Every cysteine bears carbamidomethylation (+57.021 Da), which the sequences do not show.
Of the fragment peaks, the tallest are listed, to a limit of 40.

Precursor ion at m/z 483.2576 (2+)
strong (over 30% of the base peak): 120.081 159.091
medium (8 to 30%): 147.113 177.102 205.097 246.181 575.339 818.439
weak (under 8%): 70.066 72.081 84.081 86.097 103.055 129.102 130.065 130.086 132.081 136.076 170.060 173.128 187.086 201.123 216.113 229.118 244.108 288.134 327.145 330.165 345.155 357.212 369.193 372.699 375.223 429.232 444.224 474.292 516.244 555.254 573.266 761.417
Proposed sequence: FGWTVEVK
Estimated confidence: near certain
PTMs: none; Chemical formula: C47H68N10O12; Theoretical neutral mass: 964.5018 Da; Error: -1.2 ppm; Explained intensity: 91%; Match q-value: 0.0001; Species: Acetivibrio thermocellus
Interpreted peaks: immonium F = 120.081, immonium W = 159.091, a2 = 177.102, y2 = 246.181, y5 = 575.339, y1 = 147.113, b2 = 205.097, y7 = 818.439, y1-H2O = 129.102, TVE internal = 330.165, y3-H2O = 357.212, immonium V = 72.081, y6 = 761.417, TV internal = 201.123, y4 = 474.292, y1-NH3 = 130.086, y3 = 375.223, GW internal = 244.108, TV-CO internal = 173.128, y6-NH3^2 = 372.699, immonium K-NH3 = 84.081, VE internal = 229.118, b2-H2O = 187.086, GWT internal = 345.155, WTVE internal = 516.244, GWT-H2O internal = 327.145, GW-CO internal = 216.113, WT internal = 288.134, TVEV internal = 429.232, GWTV internal = 444.224

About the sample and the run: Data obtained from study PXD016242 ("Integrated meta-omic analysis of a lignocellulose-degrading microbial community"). The sample: organism: SEM1b microbial consortium (Ruminiclostridium thermocellum, Coprothermobacter proteolyticus, Methanothermobacter thermautotrophicus and others); material: cells from culture; medium: spruce cellulose medium; time: 13 h. Proteolysis was carried out with trypsin. Spectra were recorded on Q Exactive using HCD fragmentation.